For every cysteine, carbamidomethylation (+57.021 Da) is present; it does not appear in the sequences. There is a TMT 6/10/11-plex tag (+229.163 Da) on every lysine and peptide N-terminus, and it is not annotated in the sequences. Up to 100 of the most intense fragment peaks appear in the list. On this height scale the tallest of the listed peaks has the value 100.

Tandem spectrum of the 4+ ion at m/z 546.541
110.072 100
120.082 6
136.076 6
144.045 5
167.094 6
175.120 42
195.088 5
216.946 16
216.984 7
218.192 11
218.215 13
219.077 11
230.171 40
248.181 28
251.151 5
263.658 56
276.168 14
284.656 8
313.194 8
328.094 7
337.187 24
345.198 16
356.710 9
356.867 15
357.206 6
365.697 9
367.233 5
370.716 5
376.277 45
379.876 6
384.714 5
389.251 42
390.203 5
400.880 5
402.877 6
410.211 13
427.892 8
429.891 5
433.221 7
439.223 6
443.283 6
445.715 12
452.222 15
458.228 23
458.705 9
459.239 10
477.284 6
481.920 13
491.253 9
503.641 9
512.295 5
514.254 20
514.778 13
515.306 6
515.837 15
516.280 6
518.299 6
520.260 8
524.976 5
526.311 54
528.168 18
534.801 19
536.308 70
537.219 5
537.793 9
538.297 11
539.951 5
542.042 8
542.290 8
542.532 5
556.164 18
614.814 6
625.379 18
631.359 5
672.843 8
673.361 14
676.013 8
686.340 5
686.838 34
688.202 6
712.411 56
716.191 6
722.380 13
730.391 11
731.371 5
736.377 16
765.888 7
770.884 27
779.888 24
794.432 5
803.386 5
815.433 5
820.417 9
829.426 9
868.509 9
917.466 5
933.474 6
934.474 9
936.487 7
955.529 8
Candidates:
1) DNHKDCSGVSVHLTR	0.99
Modifications: only the fixed ones
Formula: C85[13C]8H153N27[15N]2O29S
Cleavages seen: 14 of 14
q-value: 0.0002
Protein match: Peptidylglycine alpha-amidating monooxygenase (Pam, P14925)
Location: 181-195
Species: Rattus norvegicus
Observed mass: 2182.135 Da
Stretches of unproven order: none
Ions assigned: immonium H (110.072), y1 (175.120), cleaved tag (230.171), internal-HL (251.151), y4^2 (263.658), y2 (276.168), y5^2 (313.194), b1 (345.198), y6^2 (356.710), b5^3 (356.867), y3 (389.251), b6^3 (410.211), b7^3 (439.223), b8^3 (458.228), b2 (459.239), b4^2 (477.284), b9^3 (491.253), b10^3 (520.260), y4 (526.311), b5^2 (534.801), parent-H2O^4 (542.042), parent-NH3^4 (542.290), b6^2 (614.814), y5 (625.379), b8^2 (686.838), y6 (712.411), b9^2 (736.377), b10-H2O^2 (770.884), b10^2 (779.888), y12^2 (794.432), b11-H2O^2 (820.417), b11^2 (829.426), y8 (868.509), y9 (955.529)

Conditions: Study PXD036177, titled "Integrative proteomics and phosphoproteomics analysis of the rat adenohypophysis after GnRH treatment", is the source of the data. The sample was prepared from Rattus norvegicus. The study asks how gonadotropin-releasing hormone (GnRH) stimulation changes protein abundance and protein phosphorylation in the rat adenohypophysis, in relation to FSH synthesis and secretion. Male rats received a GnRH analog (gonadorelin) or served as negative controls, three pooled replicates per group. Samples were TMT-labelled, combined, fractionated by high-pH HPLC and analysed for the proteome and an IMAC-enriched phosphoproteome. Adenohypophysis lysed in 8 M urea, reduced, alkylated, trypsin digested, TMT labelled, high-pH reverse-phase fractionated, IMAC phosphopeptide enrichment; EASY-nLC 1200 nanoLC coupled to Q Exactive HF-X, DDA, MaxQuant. Sample details: material: adenohypophysis; multiplexed conditions: negative control and GnRH (gonadorelin) treated. Digest: trypsin. Fragmentation was done with HCD.